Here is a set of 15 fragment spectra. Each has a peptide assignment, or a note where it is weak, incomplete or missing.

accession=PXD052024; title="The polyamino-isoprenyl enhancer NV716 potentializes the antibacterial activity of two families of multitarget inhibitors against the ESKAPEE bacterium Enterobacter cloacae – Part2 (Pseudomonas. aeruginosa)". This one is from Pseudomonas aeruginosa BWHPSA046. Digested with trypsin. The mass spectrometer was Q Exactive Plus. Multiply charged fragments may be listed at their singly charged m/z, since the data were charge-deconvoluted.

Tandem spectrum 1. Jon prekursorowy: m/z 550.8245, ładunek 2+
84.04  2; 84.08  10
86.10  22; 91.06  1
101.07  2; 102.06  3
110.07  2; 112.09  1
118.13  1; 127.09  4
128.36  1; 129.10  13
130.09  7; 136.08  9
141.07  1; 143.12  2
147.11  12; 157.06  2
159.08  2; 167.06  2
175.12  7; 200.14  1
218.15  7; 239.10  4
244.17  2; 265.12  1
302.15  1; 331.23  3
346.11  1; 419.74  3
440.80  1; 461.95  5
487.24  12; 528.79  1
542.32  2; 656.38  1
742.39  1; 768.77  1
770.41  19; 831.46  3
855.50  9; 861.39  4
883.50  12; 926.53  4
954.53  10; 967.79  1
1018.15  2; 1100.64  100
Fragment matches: y1 +K (147.11) | y2 +A (218.15) | y3 +L (331.23) | y8 (831.46) | b6 (656.38) | b7 +N (770.41) | b8 +L (883.50) | b9 +A (954.53) | y1-18 (129.10) | y1-17 (130.09) | y2-18 (200.14) | a8 (855.50) | precursor-17^2 (542.32) | precursor (1100.64) | immonium E-18 (84.04) | immonium K-17 (84.08) | immonium L/I (86.10) | immonium E (102.06) | immonium R-17 (112.09)
Candidates, best first:
- LRSEIGNLAK (confidence 0.80)

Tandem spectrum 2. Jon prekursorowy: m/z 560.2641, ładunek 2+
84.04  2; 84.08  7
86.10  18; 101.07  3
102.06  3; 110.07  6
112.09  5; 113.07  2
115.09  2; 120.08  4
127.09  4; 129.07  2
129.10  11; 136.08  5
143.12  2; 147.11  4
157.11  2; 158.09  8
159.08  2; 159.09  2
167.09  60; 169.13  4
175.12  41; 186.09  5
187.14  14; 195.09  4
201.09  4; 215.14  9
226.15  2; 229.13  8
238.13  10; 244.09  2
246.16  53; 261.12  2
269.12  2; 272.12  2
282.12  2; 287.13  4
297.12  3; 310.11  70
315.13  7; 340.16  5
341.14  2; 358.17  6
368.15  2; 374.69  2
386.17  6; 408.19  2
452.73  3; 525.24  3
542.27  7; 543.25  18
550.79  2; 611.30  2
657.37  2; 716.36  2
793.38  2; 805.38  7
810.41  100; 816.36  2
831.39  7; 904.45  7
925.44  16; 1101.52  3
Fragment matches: y1 +R (175.12) | y6 (810.41) | y7 +D (925.44) | b2 +H(+57.02)D (310.11) | b6 (816.36) | y1-18 (157.11) | y1-17 (158.09) | y2-17 (287.13) | y6-17 (793.38) | a1 (167.09) | a2 (282.12) | int PY (261.12) | int PYF (408.19) | immonium E-18 (84.04) | immonium E (102.06) | immonium H (110.07) | immonium R-17 (112.09) | immonium F (120.08) | immonium Y (136.08)
Candidates, best first:
- H(+57.02)DPYFVER (confidence 0.70)
- (+57.02)-HDPYFVER (confidence 0.20)
These differ only in where the modification sits.
Protein's organism: Pseudomonas aeruginosa

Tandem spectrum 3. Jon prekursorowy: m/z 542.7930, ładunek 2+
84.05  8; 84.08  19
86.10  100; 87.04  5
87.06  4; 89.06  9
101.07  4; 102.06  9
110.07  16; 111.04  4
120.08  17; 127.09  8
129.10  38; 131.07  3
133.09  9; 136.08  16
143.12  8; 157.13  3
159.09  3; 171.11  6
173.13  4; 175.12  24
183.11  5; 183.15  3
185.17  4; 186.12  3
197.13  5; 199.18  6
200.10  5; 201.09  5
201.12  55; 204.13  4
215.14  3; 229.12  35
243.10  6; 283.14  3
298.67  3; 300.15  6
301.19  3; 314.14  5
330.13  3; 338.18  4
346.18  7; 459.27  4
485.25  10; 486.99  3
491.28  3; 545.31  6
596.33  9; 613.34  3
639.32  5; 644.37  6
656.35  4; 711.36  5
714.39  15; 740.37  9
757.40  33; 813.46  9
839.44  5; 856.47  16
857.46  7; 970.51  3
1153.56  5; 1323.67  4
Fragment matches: y1 +R (175.12) | y2 +Y (338.18) | y3 +F (485.25) | y4 +K(+43.01) (656.35) | y5 +T (757.40) | y6 +V (856.47) | b2 +DL (229.12) | y4-17 (639.32) | y5-17 (740.37) | y6-17 (839.44) | a2 (201.12) | immonium L/I (86.10) | immonium F (120.08) | immonium Y (136.08)
Candidates, best first:
- DLVTK(+43.01)FYR (confidence 0.90)
Chemical formula: C50H77N13O14
Calculated monoisotopic mass: 1083.5713 Da
Explained intensity: 51%
Protein's organism: Pseudomonas aeruginosa

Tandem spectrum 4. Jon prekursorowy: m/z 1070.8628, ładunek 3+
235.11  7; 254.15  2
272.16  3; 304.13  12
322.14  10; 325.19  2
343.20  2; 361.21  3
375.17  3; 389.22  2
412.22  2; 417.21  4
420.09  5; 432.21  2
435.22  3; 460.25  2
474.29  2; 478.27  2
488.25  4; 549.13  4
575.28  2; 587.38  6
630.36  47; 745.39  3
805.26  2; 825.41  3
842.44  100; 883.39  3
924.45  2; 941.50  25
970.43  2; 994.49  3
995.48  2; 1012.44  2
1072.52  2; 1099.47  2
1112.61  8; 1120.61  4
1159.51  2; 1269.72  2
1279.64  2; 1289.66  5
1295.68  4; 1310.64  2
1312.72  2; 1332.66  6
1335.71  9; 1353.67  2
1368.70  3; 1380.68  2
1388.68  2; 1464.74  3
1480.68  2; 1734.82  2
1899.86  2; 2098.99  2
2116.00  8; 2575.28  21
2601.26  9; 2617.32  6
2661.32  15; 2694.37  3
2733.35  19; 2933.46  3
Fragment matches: y6 (630.36) | y8 +PD (842.44) | y9 +V (941.50) | y10 +K(+43.01) (1112.61) | y12 +SI (1312.72) | y24^2 (1388.68) | b2 +AY (235.11) | b3 +S (322.14) | b4 +I (435.22) | b18 (2098.99) | y8-17 (825.41) | y12-17 (1295.68) | y22-17 (2601.26) | b3-18 (304.13) | b4-18 (417.21) | b5-18 (488.25) | b6-18 (575.28) | int SIA-18 (254.15) | int SIA (272.16) | int PNY (375.17)
Candidates, best first:
- AYSIASPNYEEHLEFFSIK(+43.01)VPDGPLTSR (confidence 0.40)

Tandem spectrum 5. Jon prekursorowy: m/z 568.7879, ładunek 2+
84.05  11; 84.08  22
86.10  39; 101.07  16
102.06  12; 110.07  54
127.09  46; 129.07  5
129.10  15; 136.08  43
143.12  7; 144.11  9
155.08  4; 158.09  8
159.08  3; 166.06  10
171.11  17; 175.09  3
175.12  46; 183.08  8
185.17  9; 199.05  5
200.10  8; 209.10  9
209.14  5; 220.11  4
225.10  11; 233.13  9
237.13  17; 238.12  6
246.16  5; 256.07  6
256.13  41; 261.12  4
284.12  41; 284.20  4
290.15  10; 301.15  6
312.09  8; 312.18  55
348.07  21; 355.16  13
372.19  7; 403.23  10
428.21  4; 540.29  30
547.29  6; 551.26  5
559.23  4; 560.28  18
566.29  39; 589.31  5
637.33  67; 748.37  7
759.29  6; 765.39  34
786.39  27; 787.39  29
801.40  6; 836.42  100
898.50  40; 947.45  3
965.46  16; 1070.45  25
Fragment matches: y1 +R (175.12) | y2 +D (290.15) | y3 +I (403.23) | y4 +Y (566.29) | y5 +A (637.33) | y6 +Q (765.39) | y7 +A (836.42) | y8 +E (965.46) | b2 +K(+43.01)E (301.15) | b3 +A (372.19) | y1-17 (158.09) | y6-17 (748.37) | y8-18 (947.45) | b2-17 (284.12) | b3-17 (355.16) | a1 (144.11) | precursor-17^2 (560.28) | int AQ (200.10) | immonium E-18 (84.05) | immonium L/I (86.10) | immonium Q (101.07) | immonium E (102.06) | immonium Y (136.08)
Candidates, best first:
- K(+43.01)EAQAYIDR (confidence 0.70)
- (+43.01)-KEAQAYIDR (confidence 0.20)
These differ only in where the modification sits.
Protein's organism: Pseudomonas aeruginosa

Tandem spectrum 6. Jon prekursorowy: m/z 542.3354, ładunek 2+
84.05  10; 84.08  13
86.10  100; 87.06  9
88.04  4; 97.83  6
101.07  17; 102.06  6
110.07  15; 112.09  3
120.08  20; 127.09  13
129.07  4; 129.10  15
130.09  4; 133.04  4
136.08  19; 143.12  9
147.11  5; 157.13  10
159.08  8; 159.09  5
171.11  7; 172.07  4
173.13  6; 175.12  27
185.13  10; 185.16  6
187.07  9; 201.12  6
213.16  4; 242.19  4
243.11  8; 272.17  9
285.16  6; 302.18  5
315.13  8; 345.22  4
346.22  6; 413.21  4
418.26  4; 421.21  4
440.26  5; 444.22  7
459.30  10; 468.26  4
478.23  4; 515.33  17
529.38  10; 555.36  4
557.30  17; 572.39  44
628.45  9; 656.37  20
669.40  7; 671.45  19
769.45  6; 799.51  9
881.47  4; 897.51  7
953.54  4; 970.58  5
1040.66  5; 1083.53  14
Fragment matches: no ion series assigned
Candidates, best first: none found

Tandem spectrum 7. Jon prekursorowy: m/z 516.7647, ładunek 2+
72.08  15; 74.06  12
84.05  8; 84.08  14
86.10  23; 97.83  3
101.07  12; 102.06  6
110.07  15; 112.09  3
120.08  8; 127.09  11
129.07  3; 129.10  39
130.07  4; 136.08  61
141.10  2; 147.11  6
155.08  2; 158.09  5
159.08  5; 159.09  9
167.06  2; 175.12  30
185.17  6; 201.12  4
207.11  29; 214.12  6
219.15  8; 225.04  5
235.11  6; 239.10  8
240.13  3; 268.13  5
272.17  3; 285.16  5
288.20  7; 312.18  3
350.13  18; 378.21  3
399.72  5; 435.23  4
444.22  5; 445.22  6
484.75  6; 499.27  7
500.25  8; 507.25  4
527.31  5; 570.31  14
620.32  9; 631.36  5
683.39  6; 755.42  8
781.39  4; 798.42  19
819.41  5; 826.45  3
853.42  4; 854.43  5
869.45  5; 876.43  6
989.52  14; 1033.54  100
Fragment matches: y1 +R (175.12) | y2 +H (312.18) | y4 +SK(+43.01) (570.31) | y5 +L (683.39) | y6 +D (798.42) | y6^2 (399.72) | y7 +A (869.45) | y7^2 (435.23) | b2 +YA (235.11) | b3 +D (350.13) | y1-17 (158.09) | y6-17 (781.39) | a2 (207.11) | immonium L/I (86.10) | immonium H (110.07) | immonium R-17 (112.09) | immonium Y (136.08)
Candidates, best first:
- YADLSK(+43.01)HR (confidence 0.85)
Chemical formula: C44H69N15O14
Calculated monoisotopic mass: 1031.5148 Da
Explained intensity: 37%
Protein's organism: Pseudomonas aeruginosa

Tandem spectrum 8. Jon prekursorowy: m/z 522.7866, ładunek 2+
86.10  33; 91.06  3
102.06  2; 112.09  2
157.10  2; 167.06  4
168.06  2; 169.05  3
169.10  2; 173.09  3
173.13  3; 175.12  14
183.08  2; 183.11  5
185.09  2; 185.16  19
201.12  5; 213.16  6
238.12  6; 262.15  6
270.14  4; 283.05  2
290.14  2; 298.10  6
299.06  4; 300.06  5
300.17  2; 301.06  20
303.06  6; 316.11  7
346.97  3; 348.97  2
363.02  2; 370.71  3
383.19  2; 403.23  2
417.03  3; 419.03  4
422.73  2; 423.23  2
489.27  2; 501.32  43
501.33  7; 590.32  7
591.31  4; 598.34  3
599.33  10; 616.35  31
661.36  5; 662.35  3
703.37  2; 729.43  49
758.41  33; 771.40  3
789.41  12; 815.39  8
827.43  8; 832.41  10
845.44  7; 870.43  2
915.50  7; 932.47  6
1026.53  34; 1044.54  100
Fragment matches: y1 +R (175.12) | y2 +D (290.14) | y3 +I (403.23) | y5 +EK(+43.01) (703.37) | y6 +E (832.41) | b2 +LV (213.16) | y6-17 (815.39) | a2 (185.16) | immonium L/I (86.10) | immonium E (102.06) | immonium R-17 (112.09)
Candidates, best first:
- LVEEK(+43.01)IDR (confidence 0.60)

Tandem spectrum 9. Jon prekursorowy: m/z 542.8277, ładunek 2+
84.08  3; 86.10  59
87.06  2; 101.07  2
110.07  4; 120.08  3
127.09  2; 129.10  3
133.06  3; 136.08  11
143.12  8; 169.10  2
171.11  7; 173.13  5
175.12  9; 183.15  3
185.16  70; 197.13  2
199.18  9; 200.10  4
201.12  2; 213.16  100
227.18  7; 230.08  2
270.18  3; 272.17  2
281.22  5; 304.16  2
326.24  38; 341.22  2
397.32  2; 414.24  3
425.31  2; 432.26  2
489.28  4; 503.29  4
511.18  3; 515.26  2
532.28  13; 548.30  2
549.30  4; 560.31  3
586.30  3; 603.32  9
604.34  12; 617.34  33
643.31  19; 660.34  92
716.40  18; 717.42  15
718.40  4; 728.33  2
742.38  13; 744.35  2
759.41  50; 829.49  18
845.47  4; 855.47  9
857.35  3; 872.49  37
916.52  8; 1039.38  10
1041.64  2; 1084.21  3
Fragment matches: y1 +R (175.12) | y2 +E (304.16) | y4 +GK(+43.01) (532.28) | y5 +A (603.32) | y6 +G (660.34) | y7 +V (759.41) | y8 +L (872.49) | b2 +VL (213.16) | b3 +L (326.24) | b4 +V (425.31) | y4-17 (515.26) | y5-17 (586.30) | y6-17 (643.31) | y7-17 (742.38) | y8-17 (855.47) | a2 (185.16) | a4 (397.32) | int LL-28 (199.18) | int LL (227.18) | int LVG (270.18) | int LVGA (341.22) | immonium L/I (86.10)
Candidates, best first:
- VLLVGAGK(+43.01)ER (confidence 0.85)
Chemical formula: C47H85N15O14
Calculated monoisotopic mass: 1083.6400 Da
Explained intensity: 71%
Protein's organism: Pseudomonas aeruginosa

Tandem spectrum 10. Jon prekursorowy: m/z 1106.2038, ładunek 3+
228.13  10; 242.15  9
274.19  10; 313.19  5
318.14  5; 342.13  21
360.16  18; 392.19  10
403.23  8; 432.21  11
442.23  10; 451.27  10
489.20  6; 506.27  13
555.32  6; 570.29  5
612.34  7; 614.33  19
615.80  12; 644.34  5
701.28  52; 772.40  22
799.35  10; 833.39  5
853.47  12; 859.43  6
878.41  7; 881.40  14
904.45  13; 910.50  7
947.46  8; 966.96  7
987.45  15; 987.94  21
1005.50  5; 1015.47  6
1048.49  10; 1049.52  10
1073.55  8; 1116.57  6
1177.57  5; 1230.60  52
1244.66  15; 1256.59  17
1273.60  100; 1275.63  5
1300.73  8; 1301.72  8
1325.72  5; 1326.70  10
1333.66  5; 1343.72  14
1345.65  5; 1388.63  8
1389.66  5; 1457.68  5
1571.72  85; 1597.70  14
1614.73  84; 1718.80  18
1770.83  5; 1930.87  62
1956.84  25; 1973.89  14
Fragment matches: no ion series assigned
Candidates, best first: no confident match

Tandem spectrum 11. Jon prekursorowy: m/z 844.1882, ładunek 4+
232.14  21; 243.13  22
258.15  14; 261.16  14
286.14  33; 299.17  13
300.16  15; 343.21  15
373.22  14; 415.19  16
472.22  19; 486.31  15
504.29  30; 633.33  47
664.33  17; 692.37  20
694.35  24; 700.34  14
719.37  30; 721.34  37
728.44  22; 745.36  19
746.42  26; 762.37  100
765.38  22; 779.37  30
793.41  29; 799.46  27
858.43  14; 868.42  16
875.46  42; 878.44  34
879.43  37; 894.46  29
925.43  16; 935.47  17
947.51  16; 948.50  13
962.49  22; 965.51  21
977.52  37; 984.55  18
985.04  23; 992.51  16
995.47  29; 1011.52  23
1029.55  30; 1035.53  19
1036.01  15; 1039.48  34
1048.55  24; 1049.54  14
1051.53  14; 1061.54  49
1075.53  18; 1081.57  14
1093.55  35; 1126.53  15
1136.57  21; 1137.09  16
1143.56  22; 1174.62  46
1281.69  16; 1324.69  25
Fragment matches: no ion series assigned
Candidates, best first: no peptide assigned

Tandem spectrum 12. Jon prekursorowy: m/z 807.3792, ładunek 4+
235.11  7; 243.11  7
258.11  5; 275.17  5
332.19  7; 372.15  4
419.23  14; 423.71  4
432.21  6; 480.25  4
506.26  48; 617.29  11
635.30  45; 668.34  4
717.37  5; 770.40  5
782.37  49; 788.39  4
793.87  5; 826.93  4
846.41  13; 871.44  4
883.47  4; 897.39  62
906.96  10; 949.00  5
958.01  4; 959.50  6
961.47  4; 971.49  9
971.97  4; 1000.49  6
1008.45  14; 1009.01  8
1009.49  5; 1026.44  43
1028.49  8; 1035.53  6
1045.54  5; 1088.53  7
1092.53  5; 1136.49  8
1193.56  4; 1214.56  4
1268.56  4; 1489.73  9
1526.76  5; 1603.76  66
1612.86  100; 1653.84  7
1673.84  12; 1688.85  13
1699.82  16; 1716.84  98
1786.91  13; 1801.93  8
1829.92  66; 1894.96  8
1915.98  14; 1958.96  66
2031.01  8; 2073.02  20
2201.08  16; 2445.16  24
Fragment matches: y3 +AGK (275.17) | y4 +G (332.19) | y5 +S (419.23) | y6 +S (506.26) | y7 +E (635.30) | y8 +F (782.37) | y9 +D (897.39) | y10 +E (1026.44) | b5 (717.37) | b6 +E (846.41) | b6^2 (423.71) | b7 +I (959.50) | b7^2 (480.25) | b8 +E (1088.53) | b11 +TYH (1489.73) | b12 +N (1603.76) | b13 +L (1716.84) | b14 +L (1829.92) | b15 +E (1958.96) | b17 +GG (2073.02) | b18 +Q (2201.08) | b20 +ED (2445.16) | b26^3 (1008.45) | y7-18 (617.29) | y11-18 (1136.49) | b12-17^2 (793.87) | b13-17 (1699.82) | b14-17^2 (906.96) | b15-64 (1894.96) | b17-17^2 (1028.49) | b18-17^2 (1092.53) | b20-17^2 (1214.56) | a13 (1688.85) | a14 (1801.93) | int GGQ (243.11) | int QE (258.11) | int EGGQ (372.15)
Candidates, best first:
- M(+15.99)RLEK(+43.01)EIETYHNLLEGGQEDFESSGAGK (confidence 0.80)
- (+43.01)-M(+15.99)RLEKEIETYHNLLEGGQEDFESSGAGK (confidence 0.10)
These differ only in where the modification sits.
Protein's organism: Homo sapiens

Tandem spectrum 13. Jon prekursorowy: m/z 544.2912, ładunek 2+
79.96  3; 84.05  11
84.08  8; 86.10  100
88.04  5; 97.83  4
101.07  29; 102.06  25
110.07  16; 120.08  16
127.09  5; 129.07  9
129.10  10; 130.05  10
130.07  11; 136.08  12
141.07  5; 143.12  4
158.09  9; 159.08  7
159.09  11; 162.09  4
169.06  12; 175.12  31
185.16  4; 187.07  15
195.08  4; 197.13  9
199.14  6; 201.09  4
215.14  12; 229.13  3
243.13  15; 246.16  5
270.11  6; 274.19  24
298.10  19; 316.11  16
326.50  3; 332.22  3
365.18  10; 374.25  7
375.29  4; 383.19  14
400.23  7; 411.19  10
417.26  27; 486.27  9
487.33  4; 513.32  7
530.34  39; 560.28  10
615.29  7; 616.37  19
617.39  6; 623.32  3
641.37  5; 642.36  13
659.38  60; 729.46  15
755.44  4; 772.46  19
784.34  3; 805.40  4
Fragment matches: y1 +R (175.12) | y3 +AK(+43.01) (417.26) | y4 +I (530.34) | y5 +E (659.38) | y6 +I (772.46) | b2 +EG (187.07) | b3 +E (316.11) | y1-17 (158.09) | y3-17 (400.23) | y4-17 (513.32) | y5-18 (641.37) | y5-17 (642.36) | y6-17 (755.44) | b2-18 (169.06) | b3-18 (298.10) | b4-18 (411.19) | a1 (102.06) | a2 (159.08) | int EI-28 (215.14) | int EI (243.13) | immonium E-18 (84.05) | immonium L/I (86.10)
Candidates, best first:
- EGEIEIAK(+43.01)R (confidence 0.85)
Chemical formula: C45H78N14O17
Calculated monoisotopic mass: 1086.5669 Da
Explained intensity: 57%
Protein's organism: Pseudomonas aeruginosa

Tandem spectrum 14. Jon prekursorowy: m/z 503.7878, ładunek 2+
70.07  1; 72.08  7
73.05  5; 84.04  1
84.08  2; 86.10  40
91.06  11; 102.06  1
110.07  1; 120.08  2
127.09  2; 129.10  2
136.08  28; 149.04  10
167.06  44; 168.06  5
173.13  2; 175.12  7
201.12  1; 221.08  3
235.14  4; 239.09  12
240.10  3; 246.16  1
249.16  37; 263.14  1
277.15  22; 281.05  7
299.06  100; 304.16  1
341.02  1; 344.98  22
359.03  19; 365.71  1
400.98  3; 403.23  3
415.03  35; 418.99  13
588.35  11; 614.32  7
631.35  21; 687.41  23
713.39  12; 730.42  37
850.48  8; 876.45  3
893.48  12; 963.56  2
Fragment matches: y1 +R (175.12) | y2 +E (304.16) | y3 +V (403.23) | y5 +GK(+43.01) (631.35) | y6 +V (730.42) | y6^2 (365.71) | y7 +Y (893.48) | b2 +IY (277.15) | y5-17 (614.32) | y6-17 (713.39) | y7-17 (876.45) | a2 (249.16) | immonium V (72.08) | immonium E-18 (84.04) | immonium L/I (86.10) | immonium E (102.06) | immonium Y (136.08)
Candidates, best first:
- IYVGK(+43.01)VER (confidence 0.85)
Chemical formula: C45H75N13O13
Calculated monoisotopic mass: 1005.5607 Da
Explained intensity: 40%
Protein's organism: Pseudomonas aeruginosa

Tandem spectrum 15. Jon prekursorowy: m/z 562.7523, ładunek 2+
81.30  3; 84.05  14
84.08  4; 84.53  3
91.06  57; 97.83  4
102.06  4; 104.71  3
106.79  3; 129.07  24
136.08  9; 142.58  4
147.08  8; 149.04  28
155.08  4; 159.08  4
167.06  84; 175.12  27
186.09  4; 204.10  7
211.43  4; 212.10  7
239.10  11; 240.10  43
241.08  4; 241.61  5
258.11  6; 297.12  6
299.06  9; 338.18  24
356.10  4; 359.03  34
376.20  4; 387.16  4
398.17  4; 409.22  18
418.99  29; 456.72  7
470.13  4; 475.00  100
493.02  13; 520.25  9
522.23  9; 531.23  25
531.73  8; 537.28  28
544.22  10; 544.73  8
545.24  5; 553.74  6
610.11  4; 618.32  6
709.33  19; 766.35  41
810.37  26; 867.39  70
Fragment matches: y1 +R (175.12) | y2 +Y (338.18) | y3 +A (409.22) | y4 +Q (537.28) | y5 +D(+57.02) (709.33) | y6 +G (766.35) | y7 +T (867.39) | b2 +EQ (258.11) | y4-17 (520.25) | b2-18 (240.10) | b2-17 (241.08) | b4-18 (398.17) | a1 (102.06) | precursor-18^2 (553.74) | immonium E-18 (84.05) | immonium Y (136.08)
Candidates, best first:
- EQTGD(+57.02)QAYR (confidence 0.90)
Chemical formula: C45H69N15O19
Calculated monoisotopic mass: 1123.4894 Da
Explained intensity: 36%
Protein's organism: Pseudomonas aeruginosa